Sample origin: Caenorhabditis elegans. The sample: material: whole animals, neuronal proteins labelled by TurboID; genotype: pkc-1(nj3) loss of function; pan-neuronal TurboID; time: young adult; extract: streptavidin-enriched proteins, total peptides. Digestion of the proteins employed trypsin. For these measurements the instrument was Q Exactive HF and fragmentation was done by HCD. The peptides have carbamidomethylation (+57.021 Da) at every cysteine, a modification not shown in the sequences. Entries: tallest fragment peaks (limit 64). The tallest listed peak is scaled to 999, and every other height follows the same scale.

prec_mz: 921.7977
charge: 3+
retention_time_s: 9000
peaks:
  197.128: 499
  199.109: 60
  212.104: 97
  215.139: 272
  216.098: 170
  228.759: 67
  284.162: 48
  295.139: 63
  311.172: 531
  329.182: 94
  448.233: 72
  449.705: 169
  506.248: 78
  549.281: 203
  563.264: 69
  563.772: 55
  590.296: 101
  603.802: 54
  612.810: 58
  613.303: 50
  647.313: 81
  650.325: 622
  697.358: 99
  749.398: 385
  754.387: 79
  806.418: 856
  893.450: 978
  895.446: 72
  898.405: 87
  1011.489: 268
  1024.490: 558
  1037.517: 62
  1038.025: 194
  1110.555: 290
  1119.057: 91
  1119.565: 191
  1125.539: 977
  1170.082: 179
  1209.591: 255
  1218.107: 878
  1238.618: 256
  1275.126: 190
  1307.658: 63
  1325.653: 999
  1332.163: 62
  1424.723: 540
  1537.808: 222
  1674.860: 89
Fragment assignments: 197.13 b2-H2O, 199.11 int. PT, 212.10 int. NP, 215.14 b2, 216.10 int. TN, 311.17 b3-H2O, 329.18 b3, 448.23 y3, 549.28 y4, 650.33 y5, 749.40 y6, 754.39 b14-H2O++, 806.42 y7, 893.45 y8, 1024.49 y9, 1037.52 y19++, 1119.06 y20++, 1119.57 y20++ 13C, 1125.54 y10, 1209.59 y22-NH3++, 1218.11 y22++, 1238.62 y11, 1275.13 y23++, 1325.65 y12, 1424.72 y13, 1537.81 y14, 1674.86 y15
Likeliest peptide: LTNPTYGDLNHLVSLTMSGVTTCLR 0.99
Mods: only the fixed ones; Elemental formula: C118H195N33O39S2; Calculated mass: 2762.3731 Da; Intensity explained: 82%; Backbone bonds with an ion: 17 of 24; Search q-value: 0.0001; Order not fixed by the main ion series: L1-T2, P4-T5, G7-N10, C23-R25